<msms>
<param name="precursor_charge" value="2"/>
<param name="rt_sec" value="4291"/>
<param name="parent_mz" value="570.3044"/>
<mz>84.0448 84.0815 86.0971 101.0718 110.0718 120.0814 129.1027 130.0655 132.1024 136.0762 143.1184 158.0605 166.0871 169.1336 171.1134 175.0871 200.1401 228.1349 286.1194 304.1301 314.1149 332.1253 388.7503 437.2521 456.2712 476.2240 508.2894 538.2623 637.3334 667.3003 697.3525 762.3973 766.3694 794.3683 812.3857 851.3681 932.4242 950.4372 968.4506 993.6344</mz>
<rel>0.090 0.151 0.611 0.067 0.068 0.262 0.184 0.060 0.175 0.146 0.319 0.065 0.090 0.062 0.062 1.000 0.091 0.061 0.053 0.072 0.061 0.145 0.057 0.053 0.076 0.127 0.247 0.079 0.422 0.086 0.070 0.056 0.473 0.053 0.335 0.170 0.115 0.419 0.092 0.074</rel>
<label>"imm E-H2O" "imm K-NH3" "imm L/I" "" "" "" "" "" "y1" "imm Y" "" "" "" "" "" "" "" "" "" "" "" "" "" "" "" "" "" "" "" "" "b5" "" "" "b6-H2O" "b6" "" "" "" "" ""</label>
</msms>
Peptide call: KYIEYDPVI
Chance of being right: 0.90
Mods: none
Chemical formula: C55H82N10O16
Calculated monoisotopic mass: 1138.5910 Da
Mass error: +2.8 ppm
Share of listed intensity explained: 24%
Protein match: Protein ARV1 (ARV1, Q9H2C2)
Observed mass: 1138.594 Da
Residues the ladder does not order: K1-Y5, P7-V8

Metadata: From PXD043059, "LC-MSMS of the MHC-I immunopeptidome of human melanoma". The analysed material came from Homo sapiens. Sample conditions: extract: MHC class I immunoprecipitated peptides. Which protease was used? None; the peptides were measured undigested. The instrument in this experiment was orbitrap.